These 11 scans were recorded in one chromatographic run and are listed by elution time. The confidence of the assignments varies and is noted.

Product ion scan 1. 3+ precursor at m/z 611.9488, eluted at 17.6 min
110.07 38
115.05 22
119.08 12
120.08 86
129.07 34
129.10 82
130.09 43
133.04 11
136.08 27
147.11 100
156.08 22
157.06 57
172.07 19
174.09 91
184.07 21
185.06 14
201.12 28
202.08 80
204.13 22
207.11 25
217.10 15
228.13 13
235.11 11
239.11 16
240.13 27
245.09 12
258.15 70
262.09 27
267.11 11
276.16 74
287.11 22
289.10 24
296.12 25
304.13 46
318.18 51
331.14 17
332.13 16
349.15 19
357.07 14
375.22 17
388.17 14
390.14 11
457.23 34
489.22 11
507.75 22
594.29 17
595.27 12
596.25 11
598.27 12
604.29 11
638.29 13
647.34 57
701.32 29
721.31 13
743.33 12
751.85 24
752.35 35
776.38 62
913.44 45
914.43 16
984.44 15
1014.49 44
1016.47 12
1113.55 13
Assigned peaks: no ion series assigned
ID: no confident match
Precursor neutral mass: 1832.825 Da

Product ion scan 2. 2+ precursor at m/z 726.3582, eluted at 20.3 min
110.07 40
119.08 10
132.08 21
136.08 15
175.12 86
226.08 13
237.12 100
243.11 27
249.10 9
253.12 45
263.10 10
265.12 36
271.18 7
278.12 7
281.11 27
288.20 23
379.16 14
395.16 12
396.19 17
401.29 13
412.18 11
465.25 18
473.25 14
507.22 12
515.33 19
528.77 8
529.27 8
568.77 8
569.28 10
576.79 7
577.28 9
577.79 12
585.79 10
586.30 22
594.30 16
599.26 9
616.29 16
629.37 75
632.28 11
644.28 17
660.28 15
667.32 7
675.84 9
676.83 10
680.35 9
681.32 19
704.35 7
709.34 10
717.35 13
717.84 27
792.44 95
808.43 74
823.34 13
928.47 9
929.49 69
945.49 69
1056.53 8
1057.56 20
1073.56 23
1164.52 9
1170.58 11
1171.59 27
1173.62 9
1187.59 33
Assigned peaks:
  175.12 y1
  288.20 y2
  401.29 y3
  515.33 y4
  629.37 y5
  792.44 y6
  945.49 y7
  473.25 y7 2+
  1073.56 y8
  1187.59 y9
  594.30 y9 2+
  675.84 y10 2+
  265.12 b2
  379.16 b3
  507.22 b4
  660.28 b5
  823.34 b6
  1164.52 b9
  271.18 y2-NH3
  928.47 y7-NH3
  1056.53 y8-NH3
  528.77 y8-NH3 2+
  1170.58 y9-NH3
  585.79 y9-NH3 2+
  667.32 y10-NH3 2+
  237.12 a2
  632.28 a5
  717.35 precursor-H2O 2+
  717.84 precursor-NH3 2+
  243.11 internal-NQ
  278.12 internal-YN
  110.07 imm(H)
  136.08 imm(Y)
  529.27 y8-NH3 2+ iso1
ID: TYNQH[Oxidation]YNNLLR (confidence 75%); alternatively another sequence or form (confidence 25%)
Precursor neutral mass: 1450.702 Da

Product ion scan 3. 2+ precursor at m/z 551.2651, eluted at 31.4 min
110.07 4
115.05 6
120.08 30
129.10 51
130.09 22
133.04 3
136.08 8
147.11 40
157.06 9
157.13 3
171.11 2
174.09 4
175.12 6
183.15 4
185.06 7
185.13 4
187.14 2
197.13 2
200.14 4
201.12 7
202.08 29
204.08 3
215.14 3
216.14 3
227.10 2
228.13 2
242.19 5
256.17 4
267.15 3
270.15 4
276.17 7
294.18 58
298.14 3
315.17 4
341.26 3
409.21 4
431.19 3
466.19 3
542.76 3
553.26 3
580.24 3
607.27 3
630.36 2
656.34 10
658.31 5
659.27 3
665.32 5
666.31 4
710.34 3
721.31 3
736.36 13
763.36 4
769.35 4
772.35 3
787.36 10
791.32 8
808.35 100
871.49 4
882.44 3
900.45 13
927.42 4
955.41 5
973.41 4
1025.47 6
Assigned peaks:
  147.11 y1
  294.18 y2
  409.21 y3
  787.36 y6
  900.45 y7
  202.08 b2
  315.17 b3
  466.19 b4
  580.24 b5
  808.35 b7
  955.41 b8
  129.10 y1-H2O
  130.09 y1-NH3
  276.17 y2-H2O
  769.35 y6-H2O
  882.44 y7-H2O
  185.06 b2-NH3
  298.14 b3-NH3
  791.32 b7-NH3
  174.09 a2
  927.42 a8
  542.76 precursor-NH3 2+
  200.14 internal-NL-CO
  228.13 internal-NL
  120.08 imm(F)
ID: SNLENIDFK and a sodium ion in place of a proton (+21.982 Da), position not fixed by the fragments (confidence 90%)
Precursor neutral mass: 1100.516 Da

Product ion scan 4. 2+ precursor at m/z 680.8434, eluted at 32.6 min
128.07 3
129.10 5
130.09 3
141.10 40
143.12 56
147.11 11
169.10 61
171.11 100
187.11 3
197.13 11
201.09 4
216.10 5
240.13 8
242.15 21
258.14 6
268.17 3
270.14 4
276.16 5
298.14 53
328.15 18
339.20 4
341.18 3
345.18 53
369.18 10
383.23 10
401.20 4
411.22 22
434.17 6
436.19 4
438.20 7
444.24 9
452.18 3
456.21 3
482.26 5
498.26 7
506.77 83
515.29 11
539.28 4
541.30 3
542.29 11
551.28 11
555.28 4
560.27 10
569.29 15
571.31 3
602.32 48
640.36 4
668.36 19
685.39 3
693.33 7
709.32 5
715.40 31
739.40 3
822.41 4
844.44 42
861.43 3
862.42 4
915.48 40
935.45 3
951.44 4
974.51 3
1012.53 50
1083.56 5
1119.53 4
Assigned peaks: no ion series assigned
ID: none found
Precursor neutral mass: 1359.672 Da

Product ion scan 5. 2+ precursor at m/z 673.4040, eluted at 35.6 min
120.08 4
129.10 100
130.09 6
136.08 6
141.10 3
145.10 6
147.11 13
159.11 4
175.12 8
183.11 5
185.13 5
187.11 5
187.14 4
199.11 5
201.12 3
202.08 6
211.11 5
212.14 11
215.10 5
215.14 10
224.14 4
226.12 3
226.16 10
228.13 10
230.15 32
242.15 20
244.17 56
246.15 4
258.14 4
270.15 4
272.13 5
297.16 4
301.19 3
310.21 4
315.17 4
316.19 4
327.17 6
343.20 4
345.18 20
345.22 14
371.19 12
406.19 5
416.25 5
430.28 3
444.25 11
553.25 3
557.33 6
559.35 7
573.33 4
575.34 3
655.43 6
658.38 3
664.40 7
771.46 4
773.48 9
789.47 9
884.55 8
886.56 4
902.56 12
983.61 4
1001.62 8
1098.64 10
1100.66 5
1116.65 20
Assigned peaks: no ion series assigned
ID: no reliable match
Precursor neutral mass: 1344.793 Da

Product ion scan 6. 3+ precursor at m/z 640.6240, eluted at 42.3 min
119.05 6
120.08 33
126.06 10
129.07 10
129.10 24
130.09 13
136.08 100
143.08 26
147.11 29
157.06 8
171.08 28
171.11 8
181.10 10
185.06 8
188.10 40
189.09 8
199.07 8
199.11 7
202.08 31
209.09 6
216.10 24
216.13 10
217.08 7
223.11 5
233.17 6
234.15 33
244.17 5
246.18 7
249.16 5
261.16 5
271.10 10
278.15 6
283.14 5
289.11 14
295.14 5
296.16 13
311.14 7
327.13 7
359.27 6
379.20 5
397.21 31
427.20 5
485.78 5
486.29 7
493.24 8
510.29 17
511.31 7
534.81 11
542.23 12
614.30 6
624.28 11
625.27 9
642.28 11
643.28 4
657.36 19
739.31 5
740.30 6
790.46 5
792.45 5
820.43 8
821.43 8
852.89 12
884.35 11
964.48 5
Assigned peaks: no ion series assigned
ID: unassigned
Precursor neutral mass: 1918.850 Da

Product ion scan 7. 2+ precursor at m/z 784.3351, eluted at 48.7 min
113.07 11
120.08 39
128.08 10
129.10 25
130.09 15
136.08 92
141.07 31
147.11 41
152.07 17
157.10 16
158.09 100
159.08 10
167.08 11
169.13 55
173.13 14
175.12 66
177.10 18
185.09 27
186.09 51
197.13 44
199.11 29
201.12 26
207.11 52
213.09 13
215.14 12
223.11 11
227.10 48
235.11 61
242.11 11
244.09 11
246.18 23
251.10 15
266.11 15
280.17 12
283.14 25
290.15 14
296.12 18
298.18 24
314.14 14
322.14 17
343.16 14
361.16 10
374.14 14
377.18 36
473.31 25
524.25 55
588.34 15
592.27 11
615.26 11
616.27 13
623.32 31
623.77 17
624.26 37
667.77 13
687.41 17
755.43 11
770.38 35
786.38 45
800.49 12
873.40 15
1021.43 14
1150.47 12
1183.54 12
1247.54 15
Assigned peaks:
  175.12 y1
  290.15 y2
  377.18 y3
  524.25 y4
  623.32 y5
  770.38 y6
  873.40 y7
  623.77 y10 2+
  235.11 b2
  322.14 b3
  158.09 y1-NH3
  207.11 a2
  296.12 internal-SPE-H2O
  314.14 internal-SPE
  374.14 internal-PEM[Oxidation]
  120.08 imm(F)
  136.08 imm(Y)
ID: YASPEM[Oxidation]CFVFSDR (confidence 90%); alternatively YASP[Oxidation]EMCFVFSDR (confidence 10%)
Modifications: oxidation on M6
Precursor neutral mass: 1566.656 Da

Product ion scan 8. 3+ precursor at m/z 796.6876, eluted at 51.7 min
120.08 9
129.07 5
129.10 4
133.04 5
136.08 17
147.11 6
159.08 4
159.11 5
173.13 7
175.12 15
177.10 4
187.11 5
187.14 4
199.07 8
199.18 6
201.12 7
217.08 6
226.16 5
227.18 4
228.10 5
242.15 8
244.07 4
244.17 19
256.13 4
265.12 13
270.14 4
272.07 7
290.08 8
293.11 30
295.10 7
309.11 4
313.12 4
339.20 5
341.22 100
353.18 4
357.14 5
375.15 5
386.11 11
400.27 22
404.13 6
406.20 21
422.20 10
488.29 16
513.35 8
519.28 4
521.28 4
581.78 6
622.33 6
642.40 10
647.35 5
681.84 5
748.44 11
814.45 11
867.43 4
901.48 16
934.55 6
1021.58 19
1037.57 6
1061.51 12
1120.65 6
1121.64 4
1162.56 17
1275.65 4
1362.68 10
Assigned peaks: no ion series assigned
ID: no peptide assigned
Precursor neutral mass: 2387.041 Da

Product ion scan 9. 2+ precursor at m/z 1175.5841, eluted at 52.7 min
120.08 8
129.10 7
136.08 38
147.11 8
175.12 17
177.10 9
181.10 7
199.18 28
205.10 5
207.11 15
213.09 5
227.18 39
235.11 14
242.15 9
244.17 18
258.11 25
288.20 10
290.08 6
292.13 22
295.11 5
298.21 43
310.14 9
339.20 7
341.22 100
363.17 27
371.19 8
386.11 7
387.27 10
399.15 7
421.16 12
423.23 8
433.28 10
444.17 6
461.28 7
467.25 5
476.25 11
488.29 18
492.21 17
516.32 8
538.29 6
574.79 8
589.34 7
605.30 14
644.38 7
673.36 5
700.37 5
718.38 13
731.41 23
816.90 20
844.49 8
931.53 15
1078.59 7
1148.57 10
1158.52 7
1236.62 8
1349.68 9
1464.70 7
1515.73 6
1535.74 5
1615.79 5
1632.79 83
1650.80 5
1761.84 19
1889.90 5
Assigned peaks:
  175.12 y1
  288.20 y2
  387.27 y3
  516.32 y4
  644.38 y5
  731.41 y6
  844.49 y7
  931.53 y8
  1078.59 y9
  1349.68 y12
  1464.70 y13
  1535.74 y14
  1632.79 y15
  816.90 y15 2+
  1761.84 y16
  1889.90 y17
  227.18 b2
  298.21 b3
  461.28 b4
  589.34 b5
  718.38 b6
  1615.79 y15-NH3
  700.37 b6-H2O
  199.18 a2
  433.28 a4
  207.11 internal-AY-CO
  235.11 internal-AY
  258.11 internal-QE
  292.13 internal-YQ
  363.17 internal-AYQ
  476.25 internal-IAYQ
  492.21 internal-AYQE
  120.08 imm(F)
  136.08 imm(Y)
ID: LIAYQEPADD[Dehydrated]SSFSLSQEVLR (confidence 35%); alternatively LIAYQEPADDS[Dehydrated]SFSLSQEVLR (confidence 25%); alternatively LIAYQEPADDSS[Dehydrated]FSLSQEVLR (confidence 25%); alternatively another sequence or form (confidence 15%)
Precursor neutral mass: 2349.154 Da

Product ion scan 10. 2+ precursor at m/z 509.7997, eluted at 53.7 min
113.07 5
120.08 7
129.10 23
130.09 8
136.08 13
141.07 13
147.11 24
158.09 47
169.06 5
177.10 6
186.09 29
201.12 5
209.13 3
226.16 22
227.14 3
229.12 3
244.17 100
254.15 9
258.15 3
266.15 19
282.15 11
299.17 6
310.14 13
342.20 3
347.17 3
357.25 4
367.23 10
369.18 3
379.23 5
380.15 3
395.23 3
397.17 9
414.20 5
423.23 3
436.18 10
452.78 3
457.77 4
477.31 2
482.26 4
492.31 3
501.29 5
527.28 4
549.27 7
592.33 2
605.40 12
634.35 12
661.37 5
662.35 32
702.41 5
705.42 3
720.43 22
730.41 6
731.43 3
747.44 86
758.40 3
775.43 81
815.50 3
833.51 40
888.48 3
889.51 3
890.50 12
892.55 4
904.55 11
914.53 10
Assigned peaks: no ion series assigned
ID: no confident match
Precursor neutral mass: 1017.585 Da

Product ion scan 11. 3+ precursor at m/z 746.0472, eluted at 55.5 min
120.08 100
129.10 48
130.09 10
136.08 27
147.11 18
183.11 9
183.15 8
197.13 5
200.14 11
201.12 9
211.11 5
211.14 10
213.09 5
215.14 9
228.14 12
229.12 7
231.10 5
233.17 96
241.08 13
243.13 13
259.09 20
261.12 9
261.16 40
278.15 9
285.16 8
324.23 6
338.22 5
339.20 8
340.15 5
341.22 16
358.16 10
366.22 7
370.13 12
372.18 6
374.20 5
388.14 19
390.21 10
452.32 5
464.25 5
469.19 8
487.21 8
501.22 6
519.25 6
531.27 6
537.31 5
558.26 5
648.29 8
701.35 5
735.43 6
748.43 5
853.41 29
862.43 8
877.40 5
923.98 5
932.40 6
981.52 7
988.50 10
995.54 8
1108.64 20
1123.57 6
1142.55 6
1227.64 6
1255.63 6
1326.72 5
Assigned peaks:
  147.11 y1
  278.15 y2
  464.25 y4
  853.41 y7
  981.52 y8
  923.98 y15 2+
  988.50 y16 2+
  261.16 b2
  519.25 b4
  932.40 b7
  1142.55 b9
  1255.63 b10
  129.10 y1-H2O
  130.09 y1-NH3
  261.12 y2-NH3
  233.17 a2
  183.15 internal-PL-CO
  211.14 internal-PL
  215.14 internal-LE-CO
  231.10 internal-EE-CO
  241.08 internal-EE-H2O
  243.13 internal-LE
  259.09 internal-EE
  324.23 internal-PLL
  452.32 internal-PLLK
  120.08 imm(F)
  136.08 imm(Y)
ID: FLEEEVYPLLKPYESVMK plus a sodium ion in place of a proton (+21.982 Da), site not determined (confidence 90%)
Precursor neutral mass: 2235.120 Da

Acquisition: The biological source of the sample is Homo sapiens. The study looks for proteins that interact with STING under hypoxia in a breast cancer cell line, using anti-Flag immunoprecipitation of Flag-STING followed by gel separation and LC-MS/MS. It also maps phosphorylation of purified ADSL by IKKβ in an in vitro kinase assay. The sample: strain: BT-549; material: cells; genotype: Flag-STING expression; treatment: anti-Flag immunoprecipitation. The protease here was trypsin. MS2 spectra: HCD, acquired on LTQ Orbitrap Elite.